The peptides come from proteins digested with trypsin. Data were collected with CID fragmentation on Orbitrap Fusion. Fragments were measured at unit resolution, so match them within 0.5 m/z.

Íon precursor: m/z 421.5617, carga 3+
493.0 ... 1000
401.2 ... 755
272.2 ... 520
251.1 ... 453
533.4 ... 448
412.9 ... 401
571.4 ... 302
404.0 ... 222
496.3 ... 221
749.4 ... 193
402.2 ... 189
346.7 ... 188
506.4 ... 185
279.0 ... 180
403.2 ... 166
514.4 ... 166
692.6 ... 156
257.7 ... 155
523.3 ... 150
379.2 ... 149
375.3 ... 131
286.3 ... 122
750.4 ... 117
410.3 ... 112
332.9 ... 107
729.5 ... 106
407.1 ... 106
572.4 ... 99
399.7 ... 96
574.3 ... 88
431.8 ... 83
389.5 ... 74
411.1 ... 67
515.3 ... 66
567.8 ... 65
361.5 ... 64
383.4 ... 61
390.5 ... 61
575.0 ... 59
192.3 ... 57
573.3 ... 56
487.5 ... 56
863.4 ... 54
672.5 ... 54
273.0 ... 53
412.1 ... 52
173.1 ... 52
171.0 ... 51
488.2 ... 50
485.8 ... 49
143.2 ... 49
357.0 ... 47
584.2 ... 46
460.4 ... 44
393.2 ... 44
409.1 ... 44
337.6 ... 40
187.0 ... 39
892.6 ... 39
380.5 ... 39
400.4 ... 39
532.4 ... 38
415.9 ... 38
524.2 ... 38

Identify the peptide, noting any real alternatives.
DYKVWGLEPR (near certain, 99%)

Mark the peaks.
a2 251.1
y4 2+ 257.7
y2 272.2
y5 2+ 286.3
b5 2+ 346.7
b6 2+ 375.3
a3 or y6 2+ 379.2
y3 401.2
y3 M+1 402.2
b3 407.1
b7 2+ 431.8
y8 2+ 493.0
b8 2+ or y4-H2O 496.3
b4 506.4
y4 514.4
y4 M+1 515.3
y5 571.4
y5 M+1 572.4
y9 2+ 574.3
b6 749.4
b6 M+1 750.4

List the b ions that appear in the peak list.
b3, b4, b5, b6 and b7.